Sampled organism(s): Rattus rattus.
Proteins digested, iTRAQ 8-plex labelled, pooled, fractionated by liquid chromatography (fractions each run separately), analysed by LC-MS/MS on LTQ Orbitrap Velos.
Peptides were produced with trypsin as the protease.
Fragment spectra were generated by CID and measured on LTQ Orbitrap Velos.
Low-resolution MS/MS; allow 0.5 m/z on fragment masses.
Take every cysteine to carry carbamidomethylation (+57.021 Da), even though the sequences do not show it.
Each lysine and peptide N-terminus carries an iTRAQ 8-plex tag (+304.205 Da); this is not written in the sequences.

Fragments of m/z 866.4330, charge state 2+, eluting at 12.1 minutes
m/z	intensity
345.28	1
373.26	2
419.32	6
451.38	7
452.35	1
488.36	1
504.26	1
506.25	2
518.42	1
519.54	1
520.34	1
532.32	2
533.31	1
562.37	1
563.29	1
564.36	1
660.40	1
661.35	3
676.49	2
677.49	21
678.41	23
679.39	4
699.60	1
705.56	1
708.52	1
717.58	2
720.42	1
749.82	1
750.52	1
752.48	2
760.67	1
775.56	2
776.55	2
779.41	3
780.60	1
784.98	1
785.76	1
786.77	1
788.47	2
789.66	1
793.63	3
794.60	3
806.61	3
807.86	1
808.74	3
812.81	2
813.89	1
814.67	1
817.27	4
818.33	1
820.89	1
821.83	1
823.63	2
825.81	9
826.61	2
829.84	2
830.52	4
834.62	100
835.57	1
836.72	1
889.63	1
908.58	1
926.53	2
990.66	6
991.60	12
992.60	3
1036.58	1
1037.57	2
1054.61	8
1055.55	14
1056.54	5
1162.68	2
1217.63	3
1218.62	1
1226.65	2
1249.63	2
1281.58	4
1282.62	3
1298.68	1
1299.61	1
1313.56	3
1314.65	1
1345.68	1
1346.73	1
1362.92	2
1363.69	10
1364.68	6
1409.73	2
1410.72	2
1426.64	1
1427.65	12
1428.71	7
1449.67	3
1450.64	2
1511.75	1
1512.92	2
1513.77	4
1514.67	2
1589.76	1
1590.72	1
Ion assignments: y1 +K (451.38), y3 +PE (677.49), y4 +E (806.61), y6 +TM(ox) (1054.61), y8 +GD (1226.65), y9 +S (1313.56), b1 +N (419.32), b4 +SGD (678.41), b5 +T (779.41), b7 +M(ox)E (1055.55), b9 +PE (1281.58), b4-NH3 (661.35), y1 iso1 (452.35), b4 iso1 (679.39), b5 iso1 (780.60), b7 iso1 (1056.54), b9 iso1 (1282.62), y9 iso1 (1314.65)
Putative peptide: NSGDTM(ox)EPEK
How sure: almost certain
Modifications: oxidation on M6
Calculated monoisotopic mass: 1730.8606 Da
Intensity explained: 28%
Cleavages seen: 7 of 9
Observed mass: 1730.851 Da
Order not shown by the fragments: G3-D4, P8-E9